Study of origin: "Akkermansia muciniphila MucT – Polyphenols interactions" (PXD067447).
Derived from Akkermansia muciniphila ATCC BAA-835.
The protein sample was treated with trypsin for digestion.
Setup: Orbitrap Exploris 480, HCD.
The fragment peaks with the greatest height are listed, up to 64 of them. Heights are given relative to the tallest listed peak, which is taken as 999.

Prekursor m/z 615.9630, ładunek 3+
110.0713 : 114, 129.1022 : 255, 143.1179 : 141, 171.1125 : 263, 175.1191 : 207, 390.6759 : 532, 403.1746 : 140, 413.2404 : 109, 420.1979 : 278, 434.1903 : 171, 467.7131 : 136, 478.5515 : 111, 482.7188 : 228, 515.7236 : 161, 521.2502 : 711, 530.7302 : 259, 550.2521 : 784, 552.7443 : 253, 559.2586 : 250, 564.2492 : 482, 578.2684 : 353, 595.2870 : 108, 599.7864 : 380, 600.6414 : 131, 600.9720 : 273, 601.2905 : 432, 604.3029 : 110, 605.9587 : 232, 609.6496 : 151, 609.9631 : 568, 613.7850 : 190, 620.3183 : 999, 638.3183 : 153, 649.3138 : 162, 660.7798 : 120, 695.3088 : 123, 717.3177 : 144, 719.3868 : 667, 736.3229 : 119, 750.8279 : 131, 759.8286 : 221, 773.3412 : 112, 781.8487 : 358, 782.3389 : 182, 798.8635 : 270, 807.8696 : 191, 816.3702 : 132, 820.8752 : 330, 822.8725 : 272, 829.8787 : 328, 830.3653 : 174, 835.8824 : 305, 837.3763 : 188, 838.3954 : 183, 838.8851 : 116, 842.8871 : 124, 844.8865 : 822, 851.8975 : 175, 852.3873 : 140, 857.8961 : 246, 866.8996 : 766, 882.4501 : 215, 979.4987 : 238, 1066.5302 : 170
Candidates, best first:
* IGIEITDSPYVVTNMR, carrying a calcium ion in place of two protons (+37.947 Da) at an undetermined site: strong
Peak labels:
a2 143.1179
b2 171.1125
y1 175.1191
y3-NH3 403.1746
b4 413.2404
y3 420.1979
y4 521.2502
y14 3+ 559.2586
y15 3+ 578.2684
p-H2O 3+ 609.9631
y5 620.3183
y11 2+ 660.7798
y12 2+ 717.3177
y6 719.3868
y13-NH3 2+ 773.3412
y13 2+ 781.8487
y14-NH3 2+ 829.8787
y14 2+ 838.3954
y15-H2O 2+ 857.8961
y15 2+ 866.8996
y7 882.4501
y8 979.4987
y9 1066.5302